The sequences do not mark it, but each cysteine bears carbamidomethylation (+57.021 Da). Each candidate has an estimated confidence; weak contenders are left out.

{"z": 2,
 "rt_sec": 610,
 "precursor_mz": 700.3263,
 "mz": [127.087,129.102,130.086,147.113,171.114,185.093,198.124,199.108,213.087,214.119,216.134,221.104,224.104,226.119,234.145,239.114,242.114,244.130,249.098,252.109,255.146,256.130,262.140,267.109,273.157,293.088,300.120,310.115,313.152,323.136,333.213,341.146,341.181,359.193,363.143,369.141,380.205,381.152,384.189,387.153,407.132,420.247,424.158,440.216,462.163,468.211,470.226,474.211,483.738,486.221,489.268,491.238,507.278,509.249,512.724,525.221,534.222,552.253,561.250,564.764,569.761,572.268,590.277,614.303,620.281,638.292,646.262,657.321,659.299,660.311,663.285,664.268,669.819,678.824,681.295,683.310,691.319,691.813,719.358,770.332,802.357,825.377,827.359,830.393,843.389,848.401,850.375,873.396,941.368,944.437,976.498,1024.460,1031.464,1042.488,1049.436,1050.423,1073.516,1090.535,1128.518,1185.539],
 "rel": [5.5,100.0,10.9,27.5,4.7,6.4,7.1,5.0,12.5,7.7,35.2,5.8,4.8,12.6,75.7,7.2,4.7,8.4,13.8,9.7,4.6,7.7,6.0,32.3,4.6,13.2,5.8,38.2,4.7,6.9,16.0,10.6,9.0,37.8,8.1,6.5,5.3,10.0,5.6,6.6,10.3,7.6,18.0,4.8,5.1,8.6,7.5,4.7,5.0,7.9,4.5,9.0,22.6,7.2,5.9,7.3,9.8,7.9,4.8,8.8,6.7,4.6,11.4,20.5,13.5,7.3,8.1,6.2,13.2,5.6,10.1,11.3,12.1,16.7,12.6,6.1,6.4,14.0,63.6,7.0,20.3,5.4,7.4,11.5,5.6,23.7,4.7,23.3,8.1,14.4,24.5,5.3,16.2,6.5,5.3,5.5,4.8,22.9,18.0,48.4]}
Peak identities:
| m/z | ion |
|---|---|
| 129.102 | y1-H2O |
| 130.086 | y1-NH3 |
| 147.113 | y1 |
| 185.093 | internal PD-CO |
| 213.087 | internal PD |
| 216.134 | y2-H2O |
| 234.145 | y2 |
| 252.109 | internal HN |
| 300.120 | internal PDS |
| 310.115 | b2 |
| 333.213 | y3 |
| 380.205 | internal HNK |
| 387.153 | internal PDSS |
| 407.132 | b3-NH3 |
| 420.247 | y4 |
| 424.158 | b3 |
| 470.226 | internal KEPD |
| 486.221 | internal PDSSV |
| 489.268 | y5-H2O |
| 507.278 | y5 |
| 509.249 | internal HNKE |
| 525.221 | b9-H2O++ |
| 534.222 | b9++ |
| 552.253 | b4 |
| 614.303 | y11++ |
| 663.285 | b5-H2O |
| 664.268 | b5-NH3 |
| 681.295 | b5 |
| 691.319 | parent-H2O++ |
| 691.813 | parent-NH3++ |
| 719.358 | y7 |
| 830.393 | y8-H2O |
| 848.401 | y8 |
| 976.498 | y9 |
| 1049.436 | b9-H2O |
| 1073.516 | y10-NH3 |
| 1090.535 | y10 |
Candidate peptides:
1. [Carbamyl]-EHNKEPDSSVSK	99%
Intensity explained: 53%
Backbone bonds with an ion: 10 of 11
Taxon: Homo sapiens
Precursor neutral mass: 1398.638 Da

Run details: The analysed material came from Homo sapiens. Conditions of this sample: clinical group: histologically normal; time: adult; material: CD4+ T cells; extract: basic reversed-phase peptide fractionation; method: basic reversed-phase fractionation, LTQ Orbitrap Elite; fraction: 14. Digested with trypsin. Note that fragmentation was by HCD.